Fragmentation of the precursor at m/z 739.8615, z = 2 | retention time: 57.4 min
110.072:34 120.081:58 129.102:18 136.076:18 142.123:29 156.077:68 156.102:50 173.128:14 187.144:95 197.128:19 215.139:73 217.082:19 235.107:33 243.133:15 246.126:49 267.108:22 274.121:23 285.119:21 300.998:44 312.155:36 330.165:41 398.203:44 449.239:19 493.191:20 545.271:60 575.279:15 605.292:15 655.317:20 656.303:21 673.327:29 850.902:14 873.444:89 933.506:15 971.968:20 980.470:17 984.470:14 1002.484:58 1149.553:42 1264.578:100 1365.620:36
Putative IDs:
- ITDFEK[Lactyl]QFLEH - 0.90
PTMs: lactylation on K6
Chemical formula: C68H99N15O22
Theoretical neutral mass: 1477.7089 Da
Cleavages seen: 10 of 10
From protein: ATP synthase subunit alpha (LOC113206634, A0A482JNV8)
Protein positions: 502-512
Neutral mass: 1477.708 Da
Termini: one end was not made by the enzyme
What each peak is: [(1264.58, "y9+"), (187.14, "a2+"), (873.44, "y6+"), (215.14, "b2+"), (156.08, "y1+"), (545.27, "y4+"), (1002.48, "y7+"), (120.08, "Imm-F"), (398.20, "y3+"), (1149.55, "y8+"), (330.17, "b3+"), (1365.62, "y10+"), (312.16, "b3-H2O+"), (110.07, "Imm-H"), (673.33, "y5+"), (267.11, "y2-H2O+"), (656.30, "y5-NH3+"), (285.12, "y2+"), (493.19, "int(TDFE)"), (655.32, "y5-H2O+"), (217.08, "int(TD)"), (197.13, "b2-H2O+"), (243.13, "int(LE)"), (605.29, "int(FEK[Lactyl]Q)"), (575.28, "y8++"), (984.47, "y7-H2O+")]

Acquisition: The biological source of the sample is Frankliniella sp. BIOUG14947-G11. Recorded for this sample: material: whole insect; extract: anti-lactyllysine immunoaffinity enrichment. Protease used: trypsin. Run on Q Exactive HF, fragmented with HCD.